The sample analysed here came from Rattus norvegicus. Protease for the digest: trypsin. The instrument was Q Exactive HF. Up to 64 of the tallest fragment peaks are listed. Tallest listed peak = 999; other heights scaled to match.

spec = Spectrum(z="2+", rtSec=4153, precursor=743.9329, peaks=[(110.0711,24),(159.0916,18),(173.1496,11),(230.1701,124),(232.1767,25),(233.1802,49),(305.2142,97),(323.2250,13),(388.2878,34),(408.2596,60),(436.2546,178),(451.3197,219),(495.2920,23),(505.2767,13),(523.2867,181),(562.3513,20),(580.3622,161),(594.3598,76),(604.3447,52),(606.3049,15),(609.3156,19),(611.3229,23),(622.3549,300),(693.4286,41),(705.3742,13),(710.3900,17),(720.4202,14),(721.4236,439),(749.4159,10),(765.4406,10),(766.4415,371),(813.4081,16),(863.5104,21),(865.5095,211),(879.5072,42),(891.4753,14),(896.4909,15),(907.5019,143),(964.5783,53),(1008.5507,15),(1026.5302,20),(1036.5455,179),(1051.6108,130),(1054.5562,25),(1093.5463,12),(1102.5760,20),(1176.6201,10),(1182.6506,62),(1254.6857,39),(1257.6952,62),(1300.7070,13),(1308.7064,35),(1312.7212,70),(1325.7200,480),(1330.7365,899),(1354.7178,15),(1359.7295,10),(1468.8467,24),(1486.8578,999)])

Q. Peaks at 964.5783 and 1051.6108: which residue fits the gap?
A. Observed 87.0325, residue mass 87.0320, matched to serine (S).

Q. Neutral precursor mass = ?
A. Neutral mass: 1485.851 Da; formula: (m/z − 1.00728) × 2.

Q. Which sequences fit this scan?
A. [TMTpro]-MSVVWEK[TMTpro] - near certain, 99%

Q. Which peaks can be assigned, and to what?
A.
mz,ion
451.3197,y1
580.3622,y2
766.4415,y3
865.5095,y4
964.5783,y5
1051.6108,y6
436.2546,b1
523.2867,b2
622.3549,b3
721.4236,b4
907.5019,b5
1036.5455,b6
562.3513,y2-H2O
749.4159,y3-NH3
505.2767,b2-H2O
604.3447,b3-H2O
408.2596,a1
495.2920,a2
594.3598,a3
693.4286,a4
879.5072,a5
1008.5507,a6
1486.8578,precursor
159.0916,W immonium
305.2142,cleaved tag

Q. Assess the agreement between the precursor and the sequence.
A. The calculated m/z comes out at 743.9328, for an error of +0.1 ppm.

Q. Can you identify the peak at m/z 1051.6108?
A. The ion at m/z 1051.6108 is y6, corresponding to the last 6 residues (SVVWEK), charge 1+.

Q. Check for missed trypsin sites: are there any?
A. No.

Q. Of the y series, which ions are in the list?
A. y1, y2, y3, y4, y5 and y6.